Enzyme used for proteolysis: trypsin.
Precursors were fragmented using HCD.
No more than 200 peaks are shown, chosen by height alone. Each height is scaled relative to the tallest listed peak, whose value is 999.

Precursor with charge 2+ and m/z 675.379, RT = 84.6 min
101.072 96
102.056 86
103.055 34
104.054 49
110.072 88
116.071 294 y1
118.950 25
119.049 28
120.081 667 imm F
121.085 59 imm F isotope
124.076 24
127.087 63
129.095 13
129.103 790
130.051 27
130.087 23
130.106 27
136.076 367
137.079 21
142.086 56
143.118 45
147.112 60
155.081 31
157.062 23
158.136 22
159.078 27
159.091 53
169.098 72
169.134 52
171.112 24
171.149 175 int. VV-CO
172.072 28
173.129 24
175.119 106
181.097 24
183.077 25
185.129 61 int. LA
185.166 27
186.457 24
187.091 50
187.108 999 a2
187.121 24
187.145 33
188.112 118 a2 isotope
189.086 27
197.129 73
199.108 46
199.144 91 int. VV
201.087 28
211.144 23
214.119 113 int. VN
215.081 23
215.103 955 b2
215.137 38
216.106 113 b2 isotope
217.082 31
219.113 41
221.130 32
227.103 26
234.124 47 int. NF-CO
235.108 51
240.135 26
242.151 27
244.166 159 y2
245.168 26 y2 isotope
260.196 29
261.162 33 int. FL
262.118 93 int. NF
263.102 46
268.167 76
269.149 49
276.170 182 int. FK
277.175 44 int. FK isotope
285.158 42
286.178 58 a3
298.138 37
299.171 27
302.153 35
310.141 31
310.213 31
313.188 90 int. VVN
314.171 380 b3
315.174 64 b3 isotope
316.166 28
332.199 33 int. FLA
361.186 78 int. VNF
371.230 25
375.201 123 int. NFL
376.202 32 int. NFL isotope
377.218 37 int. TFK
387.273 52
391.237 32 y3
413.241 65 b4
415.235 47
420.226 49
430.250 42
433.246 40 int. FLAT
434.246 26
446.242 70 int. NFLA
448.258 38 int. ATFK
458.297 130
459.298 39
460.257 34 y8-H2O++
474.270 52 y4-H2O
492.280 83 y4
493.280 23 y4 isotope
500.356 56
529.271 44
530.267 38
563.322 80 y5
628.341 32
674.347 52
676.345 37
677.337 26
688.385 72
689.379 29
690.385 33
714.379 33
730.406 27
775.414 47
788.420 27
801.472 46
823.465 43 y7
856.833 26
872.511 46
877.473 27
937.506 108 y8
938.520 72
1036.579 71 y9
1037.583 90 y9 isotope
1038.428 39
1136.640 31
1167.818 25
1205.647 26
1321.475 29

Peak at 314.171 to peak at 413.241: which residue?
The interval measures 99.070 and matches valine (V), residue mass 99.068.

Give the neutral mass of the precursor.
The calculation (m/z − 1.00728) × 2 returns 1348.743 Da.

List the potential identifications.
DVVVNFLATFKP
Confidence: 99%

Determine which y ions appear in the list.
y1, y2, y3, y4, y5, y7, y8 and y9.

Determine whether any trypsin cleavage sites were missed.
There are none.

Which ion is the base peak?
The peak at m/z 187.108 belongs to a2, i.e. the first 2 residues (DV), charge 1+, minus CO.